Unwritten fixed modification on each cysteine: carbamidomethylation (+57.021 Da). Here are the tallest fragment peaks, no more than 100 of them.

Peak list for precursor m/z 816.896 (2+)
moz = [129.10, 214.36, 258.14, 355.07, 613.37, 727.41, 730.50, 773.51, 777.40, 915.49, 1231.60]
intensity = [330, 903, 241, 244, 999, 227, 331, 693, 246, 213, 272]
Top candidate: VSNTNDSSTNPQIQK, 0.90
Mods: none
Elemental formula: C65H109N21O28
Bond coverage: 4 of 14
Taxon: Dreissena polymorpha
Explained peaks: y1-H2O+ 129.10 | y2-NH3+ 258.14 | y5+ 613.37 | y6+ 727.41 | y8+ 915.49 | y11+ 1231.60

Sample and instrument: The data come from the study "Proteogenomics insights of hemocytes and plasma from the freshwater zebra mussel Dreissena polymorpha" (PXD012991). This one is from Dreissena polymorpha. Digestion: trypsin. Instrument = Q Exactive.